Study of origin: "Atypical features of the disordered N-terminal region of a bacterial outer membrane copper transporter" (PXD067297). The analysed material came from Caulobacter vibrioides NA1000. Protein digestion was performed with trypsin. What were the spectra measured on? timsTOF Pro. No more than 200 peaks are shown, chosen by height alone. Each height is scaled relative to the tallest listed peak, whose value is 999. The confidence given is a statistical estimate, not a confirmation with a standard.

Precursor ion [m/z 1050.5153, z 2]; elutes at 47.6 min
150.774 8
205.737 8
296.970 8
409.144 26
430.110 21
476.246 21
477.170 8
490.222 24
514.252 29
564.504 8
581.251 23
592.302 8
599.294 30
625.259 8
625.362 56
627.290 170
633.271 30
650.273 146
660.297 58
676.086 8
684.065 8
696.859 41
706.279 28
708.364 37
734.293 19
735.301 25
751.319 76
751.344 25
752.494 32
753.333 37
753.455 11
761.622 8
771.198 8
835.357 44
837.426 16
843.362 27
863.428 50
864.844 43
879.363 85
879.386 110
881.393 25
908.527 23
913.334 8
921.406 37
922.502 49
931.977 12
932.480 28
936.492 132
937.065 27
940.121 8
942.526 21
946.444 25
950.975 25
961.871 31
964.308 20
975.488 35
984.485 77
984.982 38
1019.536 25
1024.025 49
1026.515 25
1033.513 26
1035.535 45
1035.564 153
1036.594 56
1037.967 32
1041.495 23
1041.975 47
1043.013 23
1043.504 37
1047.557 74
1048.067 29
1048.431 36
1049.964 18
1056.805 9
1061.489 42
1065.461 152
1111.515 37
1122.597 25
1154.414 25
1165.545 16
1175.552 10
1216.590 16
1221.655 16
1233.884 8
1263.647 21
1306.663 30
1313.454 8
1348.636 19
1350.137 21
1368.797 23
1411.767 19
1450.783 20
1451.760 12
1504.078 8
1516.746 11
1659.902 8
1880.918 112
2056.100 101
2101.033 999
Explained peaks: 599.294 a5; 627.290 b5; 650.273 y7; 734.293 y8-NH3; 751.319 y8; 837.426 b7; 879.386 y9; 931.977 b17-H2O++; 936.492 b8; 975.488 b18-H2O++; 984.485 b18++; 984.982 b18++ isotope; 1035.564 b9; 1041.495 prec-H2O++; 1048.431 y10-NH3; 1065.461 y10; 1221.655 b10; 1880.918 b17
Sequence: LNDHFPLVVWQTGSGTQSN, probability 99%
Calculated monoisotopic mass: 2099.0072 Da | Precursor error: +4.2 ppm | Intensity explained: 30% | Bonds covered: 9 of 18 | From protein: Fumarate hydratase class II (fumC, Q9A6I5) | Taxon: Caulobacter vibrioides | Specificity: one end was not made by the enzyme | Residues whose order the peaks leave open: L1-F5, P6-L7, G13-Q17